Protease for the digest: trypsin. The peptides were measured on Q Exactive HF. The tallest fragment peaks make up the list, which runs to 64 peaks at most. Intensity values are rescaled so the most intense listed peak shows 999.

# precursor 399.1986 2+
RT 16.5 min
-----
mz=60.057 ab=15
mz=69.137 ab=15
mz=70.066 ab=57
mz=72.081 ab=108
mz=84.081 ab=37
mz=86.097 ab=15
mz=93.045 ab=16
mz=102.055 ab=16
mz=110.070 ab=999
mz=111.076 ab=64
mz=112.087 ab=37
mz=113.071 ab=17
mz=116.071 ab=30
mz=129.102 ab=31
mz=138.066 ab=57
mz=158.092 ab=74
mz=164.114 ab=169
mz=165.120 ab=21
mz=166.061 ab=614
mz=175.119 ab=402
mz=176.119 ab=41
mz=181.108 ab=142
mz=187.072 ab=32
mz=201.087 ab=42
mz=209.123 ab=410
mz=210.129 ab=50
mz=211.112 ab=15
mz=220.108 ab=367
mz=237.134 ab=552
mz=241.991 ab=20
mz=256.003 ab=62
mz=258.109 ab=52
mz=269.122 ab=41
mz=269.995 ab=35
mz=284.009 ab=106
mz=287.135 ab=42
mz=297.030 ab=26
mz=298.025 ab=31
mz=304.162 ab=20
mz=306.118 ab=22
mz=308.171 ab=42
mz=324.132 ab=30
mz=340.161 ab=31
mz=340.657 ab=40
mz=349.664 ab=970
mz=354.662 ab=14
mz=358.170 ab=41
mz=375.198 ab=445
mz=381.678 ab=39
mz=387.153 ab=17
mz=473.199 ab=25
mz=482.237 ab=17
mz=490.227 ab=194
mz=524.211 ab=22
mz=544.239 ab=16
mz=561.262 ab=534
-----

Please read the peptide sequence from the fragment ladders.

The precursor has m/z 399.1986 and charge 2+, which gives a neutral mass of 796.383 Da.

Stepping through the y ions from the C-terminus, beginning from water plus a proton (19.018):
y1 175.119: +156.101 = R
y2 304.162: +129.043 = E
y3 375.198: +71.036 = A
y4 490.227: +115.029 = D
y5 561.262: +71.035 = A
Gap from the last y ion to MH+: 236.13 = a mass that would fit H + V

From a start of one proton (1.007), the b ions read from the N-terminal end:
b2 237.134: +236.127 = a mass that would fit H + V
b3 308.171: +71.037 = A

The steps fix [236.127 Da]ADAER, where a mass stands for residues that they leave open.

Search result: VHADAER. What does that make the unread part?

VH weighs 236.127, for the gap of 236.127.
The whole peptide comes to 796.383 Da, against 796.383 measured.

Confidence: almost certain
Fragment ions:
175.119	y1 +R
304.162	y2 +E
375.198	y3 +A
490.227	y4 +D
561.262	y5 +A
349.664	y6²⁺ +H
237.134	b2 +VH
308.171	b3 +A
158.092	y1-NH3
287.135	y2-NH3
358.170	y3-NH3
473.199	y4-NH3
544.239	y5-NH3
340.657	y6-H2O²⁺
187.072	int. AD
201.087	int. AE
258.109	int. ADA
324.132	int. HAD
387.153	int. ADAE
72.081	imm V
102.055	imm E
110.070	imm H
112.087	imm R-NH3
111.076	imm H isotope